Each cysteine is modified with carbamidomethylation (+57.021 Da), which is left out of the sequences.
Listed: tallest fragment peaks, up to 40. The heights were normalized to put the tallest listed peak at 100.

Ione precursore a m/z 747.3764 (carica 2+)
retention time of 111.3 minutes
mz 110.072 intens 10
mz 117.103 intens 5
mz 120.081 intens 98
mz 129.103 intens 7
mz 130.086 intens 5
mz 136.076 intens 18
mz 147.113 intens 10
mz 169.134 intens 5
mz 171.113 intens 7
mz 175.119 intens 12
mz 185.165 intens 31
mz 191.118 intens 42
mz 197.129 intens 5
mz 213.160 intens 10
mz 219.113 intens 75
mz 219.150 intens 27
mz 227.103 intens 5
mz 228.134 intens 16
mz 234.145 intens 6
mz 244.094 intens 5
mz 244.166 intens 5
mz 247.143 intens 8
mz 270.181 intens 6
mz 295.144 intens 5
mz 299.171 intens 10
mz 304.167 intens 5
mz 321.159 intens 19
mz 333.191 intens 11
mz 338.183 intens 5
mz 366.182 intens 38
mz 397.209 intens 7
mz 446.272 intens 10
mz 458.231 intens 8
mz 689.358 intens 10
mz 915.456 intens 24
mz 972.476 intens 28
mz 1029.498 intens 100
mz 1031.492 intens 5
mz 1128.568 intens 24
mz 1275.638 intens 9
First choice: AFFVGGPENELGTR (0.99)
PTMs: none; Formula: C67H100N18O21; Calculated monoisotopic mass: 1492.7310 Da; Matched intensity: 76%; Observed mass: 1492.738 Da; Termini: one end was not made by the enzyme
Annotation:
mz 110.072 intens 10 <unknown>
mz 117.103 intens 5 <unknown>
mz 120.081 intens 98 <imm F>
mz 129.103 intens 7 <unknown>
mz 130.086 intens 5 <unknown>
mz 136.076 intens 18 <unknown>
mz 147.113 intens 10 <unknown>
mz 169.134 intens 5 <unknown>
mz 171.113 intens 7 <LG internal>
mz 175.119 intens 12 <y1>
mz 185.165 intens 31 <unknown>
mz 191.118 intens 42 <a2>
mz 197.129 intens 5 <unknown>
mz 213.160 intens 10 <unknown>
mz 219.113 intens 75 <b2>
mz 219.150 intens 27 <FV-CO internal>
mz 227.103 intens 5 <PE internal>
mz 228.134 intens 16 <unknown>
mz 234.145 intens 6 <unknown>
mz 244.094 intens 5 <EN internal>
mz 244.166 intens 5 <unknown>
mz 247.143 intens 8 <FV internal>
mz 270.181 intens 6 <unknown>
mz 295.144 intens 5 <FF internal>
mz 299.171 intens 10 <unknown>
mz 304.167 intens 5 <FVG internal>
mz 321.159 intens 19 <unknown>
mz 333.191 intens 11 <y3>
mz 338.183 intens 5 <a3>
mz 366.182 intens 38 <b3>
mz 397.209 intens 7 <unknown>
mz 446.272 intens 10 <y4>
mz 458.231 intens 8 <y8 2+>
mz 689.358 intens 10 <y6>
mz 915.456 intens 24 <y8>
mz 972.476 intens 28 <y9>
mz 1029.498 intens 100 <y10>
mz 1031.492 intens 5 <unknown>
mz 1128.568 intens 24 <y11>
mz 1275.638 intens 9 <y12>

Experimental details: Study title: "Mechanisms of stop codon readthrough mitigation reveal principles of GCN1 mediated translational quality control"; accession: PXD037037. Species in the dataset: Caenorhabditis elegans and Homo sapiens. Proteolytic enzyme: trypsin. Mass spectrometer: Q Exactive HF. Fragmentation method: HCD.